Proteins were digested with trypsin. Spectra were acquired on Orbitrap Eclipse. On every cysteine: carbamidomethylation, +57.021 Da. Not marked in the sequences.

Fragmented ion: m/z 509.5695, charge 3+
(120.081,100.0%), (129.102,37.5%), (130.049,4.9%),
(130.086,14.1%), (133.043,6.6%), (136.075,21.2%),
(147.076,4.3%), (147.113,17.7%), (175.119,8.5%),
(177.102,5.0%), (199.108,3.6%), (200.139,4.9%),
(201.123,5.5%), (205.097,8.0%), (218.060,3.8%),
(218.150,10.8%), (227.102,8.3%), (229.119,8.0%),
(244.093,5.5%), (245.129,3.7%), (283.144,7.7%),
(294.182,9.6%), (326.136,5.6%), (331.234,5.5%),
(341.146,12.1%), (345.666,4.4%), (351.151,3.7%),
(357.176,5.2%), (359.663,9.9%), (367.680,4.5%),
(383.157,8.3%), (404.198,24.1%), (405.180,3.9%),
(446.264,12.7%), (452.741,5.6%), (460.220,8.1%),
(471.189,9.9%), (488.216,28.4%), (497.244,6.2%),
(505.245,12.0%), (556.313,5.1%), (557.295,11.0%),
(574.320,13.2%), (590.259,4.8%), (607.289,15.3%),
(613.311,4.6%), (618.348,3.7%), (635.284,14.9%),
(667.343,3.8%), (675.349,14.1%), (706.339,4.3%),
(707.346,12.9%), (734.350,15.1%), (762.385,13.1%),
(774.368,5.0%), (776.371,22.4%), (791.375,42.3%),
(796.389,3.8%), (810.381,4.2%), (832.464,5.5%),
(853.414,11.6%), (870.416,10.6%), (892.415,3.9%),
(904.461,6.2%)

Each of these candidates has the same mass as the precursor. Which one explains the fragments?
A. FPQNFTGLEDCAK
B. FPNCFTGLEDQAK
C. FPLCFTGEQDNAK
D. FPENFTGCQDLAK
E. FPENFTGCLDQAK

Answer D: FPENFTGCQDLAK. Matching b and y ions: 3 for A, 3 for B, 3 for C, 12 for D and 10 for E.

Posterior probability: 0.99
Peak identities: imm. F 120.08 | y(1)-H2O+ 129.10 | y(1)-NH3+ 130.09 | imm. C(cam) 133.04 | y(1)+ 147.11 | internal PE-CO 199.11 | y(2)-H2O+ 200.14 | y(2)-NH3+ 201.12 | internal GC 218.06 | y(2)+ 218.15 | internal PE 227.10 | internal DL 229.12 | internal EN 244.09 | b(2)+ 245.13 | y(3)+ 331.23 | internal PEN 341.15 | internal QDL 357.18 | y(6)++ 367.68 | y(4)+ 446.26 | a(4)+ 460.22 | b(4)-NH3+ 471.19 | b(4)+ 488.22 | y(5)-H2O+ 556.31 | y(5)-NH3+ 557.30 | y(5)+ 574.32 | a(5)+ 607.29 | b(5)+ 635.28 | y(6)+ 734.35 | y(7)+ 791.38 | y(8)+ 892.42